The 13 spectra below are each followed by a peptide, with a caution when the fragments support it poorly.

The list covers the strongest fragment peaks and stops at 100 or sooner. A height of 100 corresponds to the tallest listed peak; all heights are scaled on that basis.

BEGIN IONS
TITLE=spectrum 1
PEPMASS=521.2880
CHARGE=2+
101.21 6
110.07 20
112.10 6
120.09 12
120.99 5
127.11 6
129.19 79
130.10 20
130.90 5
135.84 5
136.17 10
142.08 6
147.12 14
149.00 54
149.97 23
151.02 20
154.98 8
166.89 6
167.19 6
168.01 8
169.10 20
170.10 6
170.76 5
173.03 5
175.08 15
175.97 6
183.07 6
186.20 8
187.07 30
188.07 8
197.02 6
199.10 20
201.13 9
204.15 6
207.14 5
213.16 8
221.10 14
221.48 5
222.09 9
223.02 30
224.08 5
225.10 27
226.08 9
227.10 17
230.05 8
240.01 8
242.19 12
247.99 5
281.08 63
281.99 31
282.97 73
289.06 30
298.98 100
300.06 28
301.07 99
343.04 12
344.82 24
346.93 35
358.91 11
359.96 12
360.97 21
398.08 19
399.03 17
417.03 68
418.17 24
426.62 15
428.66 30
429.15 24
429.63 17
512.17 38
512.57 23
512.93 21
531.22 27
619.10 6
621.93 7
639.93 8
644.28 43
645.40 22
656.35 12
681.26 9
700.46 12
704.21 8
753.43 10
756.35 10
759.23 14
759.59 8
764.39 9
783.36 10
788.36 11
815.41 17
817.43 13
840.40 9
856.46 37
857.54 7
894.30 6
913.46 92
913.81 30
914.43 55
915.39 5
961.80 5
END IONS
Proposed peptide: KGPDLLENR
Confidence in the match: confident
Formula: C44H76N14O15 | Precursor error: -0.0 ppm | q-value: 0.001 | Neutral mass: 1040.561 Da
Fragment assignments: a_1 at 101.21; b_2-H2O at 168.01; b_2-NH3 at 169.10; y_1 at 175.08; b_2 at 186.20; b_3 at 282.97; y_2 at 289.06; b_4 at 398.08; y_7(2+) at 428.66; prec-H2O(2+) at 512.17; y_4 at 531.22; y_5 at 644.28; y_5 M+1 at 645.40; b_7 at 753.43; y_6 at 759.23; y_7 at 856.46; y_7 M+1 at 857.54; y_8 at 913.46

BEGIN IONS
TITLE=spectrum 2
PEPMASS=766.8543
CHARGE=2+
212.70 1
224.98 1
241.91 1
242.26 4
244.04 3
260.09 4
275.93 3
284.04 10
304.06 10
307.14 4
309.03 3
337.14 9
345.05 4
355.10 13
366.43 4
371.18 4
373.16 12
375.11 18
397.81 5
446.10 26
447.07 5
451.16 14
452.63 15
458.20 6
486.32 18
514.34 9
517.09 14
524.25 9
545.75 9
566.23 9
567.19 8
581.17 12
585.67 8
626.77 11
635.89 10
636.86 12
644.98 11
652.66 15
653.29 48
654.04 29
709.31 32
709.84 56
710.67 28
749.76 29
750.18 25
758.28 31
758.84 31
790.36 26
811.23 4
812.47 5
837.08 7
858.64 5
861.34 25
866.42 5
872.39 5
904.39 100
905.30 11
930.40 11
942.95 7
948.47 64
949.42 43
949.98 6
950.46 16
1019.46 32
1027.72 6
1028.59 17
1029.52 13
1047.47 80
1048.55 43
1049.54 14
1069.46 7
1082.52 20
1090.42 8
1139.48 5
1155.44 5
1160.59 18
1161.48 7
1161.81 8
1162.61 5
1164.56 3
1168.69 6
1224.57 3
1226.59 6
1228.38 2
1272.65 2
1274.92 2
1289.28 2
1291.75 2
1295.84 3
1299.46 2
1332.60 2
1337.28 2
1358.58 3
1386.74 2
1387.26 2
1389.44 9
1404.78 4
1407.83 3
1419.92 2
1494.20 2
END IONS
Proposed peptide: DGSLIVSASHDGSC(+57.02)K
Confidence in the match: confident
Formula: C61H101N19O25S | Precursor error: +0.2 ppm | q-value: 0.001 | Neutral mass: 1531.694 Da
Fragment assignments: b_3-H2O at 242.26; b_3 at 260.09; y_2 at 307.14; b_4-H2O at 355.10; b_4 at 373.16; y_4 at 451.16; b_5 at 486.32; y_10(2+) at 524.25; y_5 at 566.23; y_14(2+) at 709.84; prec-H2O(2+) at 758.28; y_7 at 790.36; b_9-H2O at 812.47; y_8 at 861.34; y_9-H2O at 930.40; y_9 at 948.47; y_9 M+1 at 949.42; y_10 at 1047.47; y_10 M+1 at 1048.55; b_11 at 1082.52; b_12 at 1139.48; y_11 at 1160.59; y_11 M+1 at 1161.48; b_13 at 1226.59; b_14 at 1386.74

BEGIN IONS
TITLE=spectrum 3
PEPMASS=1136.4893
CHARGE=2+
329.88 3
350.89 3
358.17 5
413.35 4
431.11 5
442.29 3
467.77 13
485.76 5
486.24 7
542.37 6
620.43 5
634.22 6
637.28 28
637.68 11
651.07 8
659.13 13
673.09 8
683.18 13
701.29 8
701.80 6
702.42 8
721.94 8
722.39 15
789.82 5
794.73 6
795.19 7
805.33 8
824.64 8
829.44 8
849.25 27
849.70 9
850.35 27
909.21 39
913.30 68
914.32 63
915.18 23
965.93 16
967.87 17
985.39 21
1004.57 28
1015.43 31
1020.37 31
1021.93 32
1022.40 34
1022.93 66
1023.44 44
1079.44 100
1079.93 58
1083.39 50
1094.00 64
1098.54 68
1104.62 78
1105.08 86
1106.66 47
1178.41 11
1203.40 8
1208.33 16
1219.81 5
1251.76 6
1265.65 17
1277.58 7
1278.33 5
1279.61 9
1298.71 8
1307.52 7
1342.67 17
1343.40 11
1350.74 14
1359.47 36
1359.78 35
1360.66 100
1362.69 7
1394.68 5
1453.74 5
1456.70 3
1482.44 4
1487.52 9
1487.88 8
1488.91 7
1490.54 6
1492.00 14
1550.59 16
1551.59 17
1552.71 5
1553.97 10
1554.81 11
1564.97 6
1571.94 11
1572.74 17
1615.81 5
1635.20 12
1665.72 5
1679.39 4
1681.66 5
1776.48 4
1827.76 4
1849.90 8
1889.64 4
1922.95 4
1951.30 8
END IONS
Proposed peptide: KDGEYEPAEKPDPDTDYM(+15.99)R
Confidence in the match: fairly confident
Formula: C96H142N24O38S | Precursor error: +0.1 ppm | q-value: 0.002 | Neutral mass: 2270.964 Da
Fragment assignments: y_5 at 701.29; b_6 at 722.39; y_7 at 913.30; y_17(2+) at 1015.43; b_12-NH3 at 1342.67; b_12 at 1359.47; y_12 at 1453.74; b_13 at 1456.70; y_13 at 1550.59; y_13 M+1 at 1551.59

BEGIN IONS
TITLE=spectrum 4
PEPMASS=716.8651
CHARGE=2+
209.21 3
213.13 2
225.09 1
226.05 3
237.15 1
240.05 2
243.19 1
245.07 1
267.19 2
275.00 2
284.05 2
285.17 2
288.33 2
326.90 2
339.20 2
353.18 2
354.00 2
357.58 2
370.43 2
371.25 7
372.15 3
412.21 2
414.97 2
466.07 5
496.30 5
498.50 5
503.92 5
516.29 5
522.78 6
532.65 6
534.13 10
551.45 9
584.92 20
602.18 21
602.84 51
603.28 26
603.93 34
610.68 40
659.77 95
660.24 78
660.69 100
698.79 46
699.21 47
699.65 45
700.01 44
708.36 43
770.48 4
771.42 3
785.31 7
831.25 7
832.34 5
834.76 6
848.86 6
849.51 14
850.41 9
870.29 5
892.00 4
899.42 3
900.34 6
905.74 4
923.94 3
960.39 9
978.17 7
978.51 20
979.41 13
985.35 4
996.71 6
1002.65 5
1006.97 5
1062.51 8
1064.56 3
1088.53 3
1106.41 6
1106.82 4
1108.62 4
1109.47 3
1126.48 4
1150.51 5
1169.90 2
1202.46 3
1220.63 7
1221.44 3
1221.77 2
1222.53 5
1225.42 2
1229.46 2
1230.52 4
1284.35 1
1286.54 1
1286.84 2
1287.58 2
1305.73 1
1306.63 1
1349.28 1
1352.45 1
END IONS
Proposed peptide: IVNKEWEYSHK
Confidence in the match: confident
Formula: C66H97N17O19 | Precursor error: +0.7 ppm | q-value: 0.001 | Neutral mass: 1431.716 Da
Fragment assignments: b_2 at 213.13; y_2-NH3 at 267.19; y_3-H2O at 353.18; y_3 at 371.25; y_4-H2O at 516.29; y_4 at 534.13; y_9(2+) at 610.68; y_10(2+) at 660.69; b_6 at 770.48; y_6 at 849.51; y_6 M+1 at 850.41; b_7 at 899.42; y_7-H2O at 960.39; y_7 at 978.51; y_7 M+1 at 979.41; b_8 at 1062.51; y_8-H2O at 1088.53; y_9 at 1220.63; y_9 M+1 at 1221.44

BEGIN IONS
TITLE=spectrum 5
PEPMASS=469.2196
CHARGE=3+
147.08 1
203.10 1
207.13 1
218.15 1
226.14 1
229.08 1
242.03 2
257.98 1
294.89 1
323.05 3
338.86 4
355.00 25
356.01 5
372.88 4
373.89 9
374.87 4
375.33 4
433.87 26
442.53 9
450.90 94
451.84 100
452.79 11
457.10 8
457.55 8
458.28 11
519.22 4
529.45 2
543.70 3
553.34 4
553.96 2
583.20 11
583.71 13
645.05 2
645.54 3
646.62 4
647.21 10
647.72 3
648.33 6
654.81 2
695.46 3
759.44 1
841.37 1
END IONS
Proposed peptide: TREEELEDEQK
Confidence in the match: fairly confident
Formula: C56H92N16O26 | Precursor error: +0.1 ppm | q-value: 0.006 | Neutral mass: 1404.637 Da
Fragment assignments: b_5(2+) at 323.05; y_4 at 519.22

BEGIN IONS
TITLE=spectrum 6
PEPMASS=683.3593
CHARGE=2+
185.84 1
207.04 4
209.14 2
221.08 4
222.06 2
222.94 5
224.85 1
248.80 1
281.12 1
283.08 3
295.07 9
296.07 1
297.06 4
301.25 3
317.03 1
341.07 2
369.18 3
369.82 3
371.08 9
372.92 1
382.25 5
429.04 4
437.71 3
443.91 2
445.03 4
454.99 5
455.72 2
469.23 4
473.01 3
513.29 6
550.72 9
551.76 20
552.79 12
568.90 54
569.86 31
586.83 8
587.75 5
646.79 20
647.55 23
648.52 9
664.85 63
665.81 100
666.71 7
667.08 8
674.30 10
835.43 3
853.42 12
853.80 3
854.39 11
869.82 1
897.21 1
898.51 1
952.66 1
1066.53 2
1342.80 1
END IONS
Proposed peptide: GKDLVPGDDHGKK
Confidence in the match: fairly confident
Formula: C58H96N18O20 | Precursor error: -0.6 ppm | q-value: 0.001 | Neutral mass: 1364.704 Da
Fragment assignments: b_3-H2O at 283.08; b_3 at 301.25; y_7-H2O(2+) at 369.82; y_4 at 469.23; b_5 at 513.29; prec-H2O(2+) at 674.30; y_8-H2O at 835.43; y_8 at 853.42

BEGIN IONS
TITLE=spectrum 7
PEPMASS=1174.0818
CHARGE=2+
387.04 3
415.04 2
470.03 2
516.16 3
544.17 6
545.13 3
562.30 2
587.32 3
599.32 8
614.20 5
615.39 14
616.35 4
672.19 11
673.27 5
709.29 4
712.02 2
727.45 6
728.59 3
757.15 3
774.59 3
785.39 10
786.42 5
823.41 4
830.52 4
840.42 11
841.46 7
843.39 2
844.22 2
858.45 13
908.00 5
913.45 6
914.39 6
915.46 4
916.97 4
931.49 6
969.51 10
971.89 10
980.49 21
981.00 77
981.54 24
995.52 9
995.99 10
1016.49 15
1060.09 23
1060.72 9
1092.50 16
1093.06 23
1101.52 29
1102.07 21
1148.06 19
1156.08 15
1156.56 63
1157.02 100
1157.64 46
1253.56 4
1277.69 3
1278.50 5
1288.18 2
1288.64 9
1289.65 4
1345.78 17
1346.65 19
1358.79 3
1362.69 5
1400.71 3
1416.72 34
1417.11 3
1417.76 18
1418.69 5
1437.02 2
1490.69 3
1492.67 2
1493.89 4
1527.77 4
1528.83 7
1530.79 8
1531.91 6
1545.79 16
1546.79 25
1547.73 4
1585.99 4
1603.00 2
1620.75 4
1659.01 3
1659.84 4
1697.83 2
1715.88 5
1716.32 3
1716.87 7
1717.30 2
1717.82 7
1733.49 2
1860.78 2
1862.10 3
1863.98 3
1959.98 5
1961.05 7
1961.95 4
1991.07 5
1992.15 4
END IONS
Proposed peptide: QTSAPFGLEAGTAFELKEEGHK
Confidence in the match: confident
Formula: C104H159N27O35 | Precursor error: -0.1 ppm | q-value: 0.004 | Taxon: Arabidopsis thaliana | Neutral mass: 2346.149 Da
Fragment assignments: y_5 at 599.32; b_6-NH3 at 615.39; b_6-NH3 M+1 at 616.35; b_7-NH3 at 672.19; b_7-NH3 M+1 at 673.27; y_6 at 727.45; y_6 M+1 at 728.59; b_8-NH3 at 785.39; b_8-NH3 M+1 at 786.42; y_7-NH3 at 823.41; y_7 at 840.42; y_7 M+1 at 841.46; y_16(2+) at 858.45; b_9-H2O at 913.45; b_9-NH3 at 914.39; b_9-NH3 M+1 at 915.46; b_9 at 931.49; y_8 at 969.51; y_18(2+) at 980.49; y_19(2+) at 1016.49; y_11 at 1288.64; y_11 M+1 at 1289.65; y_12 at 1345.78; y_13 at 1416.72; b_15-NH3 at 1490.69; y_14-H2O at 1527.77; y_14-NH3 at 1528.83; y_14 at 1545.79; b_16 at 1620.75; y_16-H2O at 1697.83; y_16 at 1715.88; y_18 at 1959.98; y_18 M+1 at 1961.05

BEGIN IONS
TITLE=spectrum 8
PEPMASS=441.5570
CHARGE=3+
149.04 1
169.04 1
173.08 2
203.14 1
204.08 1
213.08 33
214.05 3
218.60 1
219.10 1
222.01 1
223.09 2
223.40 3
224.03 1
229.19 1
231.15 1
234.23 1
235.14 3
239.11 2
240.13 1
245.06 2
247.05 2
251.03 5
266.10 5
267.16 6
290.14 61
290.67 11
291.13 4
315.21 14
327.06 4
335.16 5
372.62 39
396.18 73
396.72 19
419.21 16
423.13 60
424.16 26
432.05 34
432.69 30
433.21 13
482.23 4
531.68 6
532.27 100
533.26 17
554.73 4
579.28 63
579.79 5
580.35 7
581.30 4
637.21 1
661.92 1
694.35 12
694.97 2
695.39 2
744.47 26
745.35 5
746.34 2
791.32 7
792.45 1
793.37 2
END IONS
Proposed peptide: RFDLPDPFMGK
Confidence in the match: confident
Formula: C61H91N15O16S | Precursor error: +0.2 ppm | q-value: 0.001 | Neutral mass: 1321.649 Da
Fragment assignments: y_5(2+) at 290.14; b_5(2+) at 315.21; y_3 at 335.16; b_6(2+) at 372.62; y_7(2+) at 396.18; b_3 at 419.21; y_4 at 482.23; b_4 at 532.27; b_4 M+1 at 533.26; y_5 at 579.28; b_10-H2O(2+) at 579.79; y_6 at 694.35; b_6 at 744.47; b_6 M+1 at 745.35; y_7 at 791.32; y_7 M+1 at 792.45

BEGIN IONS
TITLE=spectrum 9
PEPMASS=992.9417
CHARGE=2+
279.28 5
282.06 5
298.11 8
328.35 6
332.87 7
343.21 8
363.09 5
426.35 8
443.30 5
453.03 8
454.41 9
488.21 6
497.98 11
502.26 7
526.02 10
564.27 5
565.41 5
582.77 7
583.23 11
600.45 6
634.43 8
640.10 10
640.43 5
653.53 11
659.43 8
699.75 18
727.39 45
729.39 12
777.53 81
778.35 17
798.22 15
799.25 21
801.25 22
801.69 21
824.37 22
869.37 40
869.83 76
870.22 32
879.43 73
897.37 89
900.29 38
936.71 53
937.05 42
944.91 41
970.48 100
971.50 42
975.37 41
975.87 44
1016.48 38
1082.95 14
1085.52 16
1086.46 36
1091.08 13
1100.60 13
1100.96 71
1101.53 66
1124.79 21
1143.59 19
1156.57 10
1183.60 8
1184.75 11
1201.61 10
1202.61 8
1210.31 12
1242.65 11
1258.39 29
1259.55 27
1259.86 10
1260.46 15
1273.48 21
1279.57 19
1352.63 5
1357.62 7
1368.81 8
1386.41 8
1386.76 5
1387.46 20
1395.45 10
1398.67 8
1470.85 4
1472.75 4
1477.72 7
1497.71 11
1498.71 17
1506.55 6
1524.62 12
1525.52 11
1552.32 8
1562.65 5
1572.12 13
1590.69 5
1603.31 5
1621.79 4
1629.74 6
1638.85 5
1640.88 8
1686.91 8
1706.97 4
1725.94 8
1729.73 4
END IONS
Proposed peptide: GGKGGNQWDDGADHENVTK
Confidence in the match: confident
Formula: C81H121N27O32 | Precursor error: +0.9 ppm | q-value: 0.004 | Neutral mass: 1983.869 Da
Fragment assignments: b_4-H2O at 282.06; b_6-H2O at 453.03; y_6 at 727.39; y_7-H2O at 824.37; b_17(2+) at 869.37; b_9 at 900.29; y_9 at 970.48; y_9 M+1 at 971.50; y_10 at 1085.52; b_12 at 1143.59; b_13 at 1258.39; b_13 M+1 at 1259.55; y_12 at 1386.41; b_14 at 1395.45; b_15-H2O at 1506.55; b_15 at 1524.62; b_15 M+1 at 1525.52; b_16 at 1638.85

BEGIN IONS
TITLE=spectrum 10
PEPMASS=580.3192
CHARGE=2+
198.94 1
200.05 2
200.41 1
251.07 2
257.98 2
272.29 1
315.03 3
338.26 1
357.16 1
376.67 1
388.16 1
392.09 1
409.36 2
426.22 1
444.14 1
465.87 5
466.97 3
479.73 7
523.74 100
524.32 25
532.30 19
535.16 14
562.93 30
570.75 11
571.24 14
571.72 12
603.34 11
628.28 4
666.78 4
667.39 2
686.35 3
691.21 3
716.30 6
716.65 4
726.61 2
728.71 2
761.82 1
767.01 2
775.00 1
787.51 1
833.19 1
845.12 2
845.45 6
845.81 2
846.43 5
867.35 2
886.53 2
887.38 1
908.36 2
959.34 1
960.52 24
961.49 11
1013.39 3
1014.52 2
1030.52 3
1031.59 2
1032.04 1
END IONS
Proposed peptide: AKDELAGSIQK
Confidence in the match: confident
Formula: C49H86N14O18 | Precursor error: -0.5 ppm | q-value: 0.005 | Neutral mass: 1158.624 Da
Fragment assignments: b_2 at 200.05; b_3 at 315.03; y_5 at 532.30; prec-H2O(2+) at 571.24; y_6 at 603.34; b_6 at 628.28; b_7-H2O at 667.39; y_7 at 716.30; y_8 at 845.45; y_9 at 960.52; y_9 M+1 at 961.49; b_10 at 1013.39

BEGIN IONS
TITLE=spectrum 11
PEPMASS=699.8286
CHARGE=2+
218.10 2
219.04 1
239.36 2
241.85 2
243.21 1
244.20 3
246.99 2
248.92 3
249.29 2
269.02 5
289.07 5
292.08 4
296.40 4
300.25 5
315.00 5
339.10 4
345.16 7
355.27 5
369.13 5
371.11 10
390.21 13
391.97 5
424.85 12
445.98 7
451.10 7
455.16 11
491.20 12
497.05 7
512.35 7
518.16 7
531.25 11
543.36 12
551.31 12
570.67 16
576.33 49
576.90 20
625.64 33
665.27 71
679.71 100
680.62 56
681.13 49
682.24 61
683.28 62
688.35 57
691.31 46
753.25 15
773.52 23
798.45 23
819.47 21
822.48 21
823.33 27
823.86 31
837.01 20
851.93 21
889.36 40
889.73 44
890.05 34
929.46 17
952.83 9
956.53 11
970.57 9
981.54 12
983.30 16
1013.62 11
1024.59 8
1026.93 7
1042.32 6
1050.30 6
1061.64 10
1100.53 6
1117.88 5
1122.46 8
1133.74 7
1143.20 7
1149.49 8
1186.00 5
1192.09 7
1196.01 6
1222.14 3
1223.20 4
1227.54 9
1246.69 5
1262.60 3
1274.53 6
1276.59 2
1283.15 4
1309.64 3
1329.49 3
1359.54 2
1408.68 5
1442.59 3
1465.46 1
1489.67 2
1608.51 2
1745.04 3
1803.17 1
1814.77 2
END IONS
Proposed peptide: none found
Neutral mass: 1397.643 Da

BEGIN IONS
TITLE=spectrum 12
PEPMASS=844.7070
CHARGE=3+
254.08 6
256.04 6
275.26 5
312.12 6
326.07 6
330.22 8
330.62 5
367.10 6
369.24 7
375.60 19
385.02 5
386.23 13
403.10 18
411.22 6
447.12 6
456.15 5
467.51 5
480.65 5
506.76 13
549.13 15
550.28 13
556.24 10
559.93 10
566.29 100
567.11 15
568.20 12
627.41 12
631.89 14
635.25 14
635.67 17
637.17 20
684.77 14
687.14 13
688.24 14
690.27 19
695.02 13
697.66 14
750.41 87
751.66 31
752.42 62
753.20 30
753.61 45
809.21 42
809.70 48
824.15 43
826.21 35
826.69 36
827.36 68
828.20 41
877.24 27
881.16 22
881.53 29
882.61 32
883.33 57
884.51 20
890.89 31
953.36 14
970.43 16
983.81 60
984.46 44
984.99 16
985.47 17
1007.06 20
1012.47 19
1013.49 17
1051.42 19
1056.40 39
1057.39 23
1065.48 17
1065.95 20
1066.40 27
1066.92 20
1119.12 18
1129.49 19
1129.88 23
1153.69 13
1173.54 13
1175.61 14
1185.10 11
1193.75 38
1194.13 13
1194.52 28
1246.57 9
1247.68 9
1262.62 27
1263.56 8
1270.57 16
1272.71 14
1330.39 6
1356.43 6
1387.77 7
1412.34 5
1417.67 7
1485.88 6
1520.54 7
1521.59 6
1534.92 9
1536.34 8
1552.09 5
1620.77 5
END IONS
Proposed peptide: unknown
Neutral mass: 2531.099 Da

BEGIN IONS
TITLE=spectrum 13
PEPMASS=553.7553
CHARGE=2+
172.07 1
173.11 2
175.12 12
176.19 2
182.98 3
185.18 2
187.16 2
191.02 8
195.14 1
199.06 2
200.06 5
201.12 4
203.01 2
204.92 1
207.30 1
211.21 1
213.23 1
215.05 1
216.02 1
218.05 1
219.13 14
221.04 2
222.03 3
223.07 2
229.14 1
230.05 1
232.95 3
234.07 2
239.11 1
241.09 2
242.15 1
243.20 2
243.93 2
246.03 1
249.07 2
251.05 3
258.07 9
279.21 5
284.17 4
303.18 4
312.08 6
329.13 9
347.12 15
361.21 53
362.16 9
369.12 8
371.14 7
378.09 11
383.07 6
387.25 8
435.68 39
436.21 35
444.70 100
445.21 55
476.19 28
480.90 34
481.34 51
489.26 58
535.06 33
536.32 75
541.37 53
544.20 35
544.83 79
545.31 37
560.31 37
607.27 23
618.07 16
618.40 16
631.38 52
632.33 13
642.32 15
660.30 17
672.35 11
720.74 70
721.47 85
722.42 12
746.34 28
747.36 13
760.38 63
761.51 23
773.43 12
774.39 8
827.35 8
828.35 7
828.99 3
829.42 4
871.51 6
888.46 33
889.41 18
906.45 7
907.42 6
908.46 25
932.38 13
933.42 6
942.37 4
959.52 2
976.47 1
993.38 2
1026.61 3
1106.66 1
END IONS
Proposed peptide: SMQEAAQWR
Confidence in the match: fairly confident
Formula: C46H71N15O15S | Precursor error: -1.3 ppm | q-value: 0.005 | Neutral mass: 1105.496 Da
Fragment assignments: y_1 at 175.12; a_2 at 191.02; b_2 at 219.13; b_3-H2O at 329.13; b_3 at 347.12; y_2 at 361.21; y_2 M+1 at 362.16; y_7(2+) at 444.70; b_4 at 476.19; y_3 at 489.26; prec-H2O(2+) at 544.83; y_4 at 560.31; b_6 at 618.40; y_5 at 631.38; y_5 M+1 at 632.33; b_7 at 746.34; b_7 M+1 at 747.36; y_6 at 760.38; y_6 M+1 at 761.51; y_7-NH3 at 871.51; y_7 at 888.46; y_7 M+1 at 889.41; b_8 at 932.38; b_8 M+1 at 933.42

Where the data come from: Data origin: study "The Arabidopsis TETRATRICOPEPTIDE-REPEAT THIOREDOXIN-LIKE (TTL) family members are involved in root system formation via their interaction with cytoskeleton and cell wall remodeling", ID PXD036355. In terms of species, the sample is from Arabidopsis thaliana. Digestion of the proteins employed trypsin. Instrument | Orbitrap Fusion. Fragments were measured at unit resolution, so match them within 0.5 m/z.